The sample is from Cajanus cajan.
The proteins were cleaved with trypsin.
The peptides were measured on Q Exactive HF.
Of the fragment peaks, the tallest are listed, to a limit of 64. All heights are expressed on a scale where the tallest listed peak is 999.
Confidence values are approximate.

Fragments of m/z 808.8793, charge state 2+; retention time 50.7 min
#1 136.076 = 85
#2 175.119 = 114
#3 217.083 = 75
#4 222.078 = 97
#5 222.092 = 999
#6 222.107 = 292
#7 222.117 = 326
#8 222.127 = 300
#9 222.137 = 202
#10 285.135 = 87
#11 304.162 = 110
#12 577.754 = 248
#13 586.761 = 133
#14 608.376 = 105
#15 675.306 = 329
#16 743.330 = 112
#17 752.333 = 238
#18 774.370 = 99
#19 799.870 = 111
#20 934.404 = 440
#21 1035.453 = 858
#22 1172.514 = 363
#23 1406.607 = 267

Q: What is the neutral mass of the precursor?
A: Neutral mass = 2 × (m/z − 1.00728) = 1615.744 Da.

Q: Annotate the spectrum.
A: y1+ +R at 175.119 | y2+ +E at 304.162 | y6+ at 675.306 | y7+ +V at 774.370 | y8+ +C[Carbamidomethyl] at 934.404 | y9+ +T at 1035.453 | y10+ +H at 1172.514 | y10++ at 586.761 | y12+ +SF at 1406.607 | y13++ +P at 752.333 | y10-H2O++ at 577.754 | y13-H2O++ at 743.330 | prec-H2O++ at 799.870 | internal FH at 285.135

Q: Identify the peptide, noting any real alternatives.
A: LPSFHTC[Carbamidomethyl]VGANEER (near certain)

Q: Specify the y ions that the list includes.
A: y1, y2, y6, y7, y8, y9, y10, y12 and y13.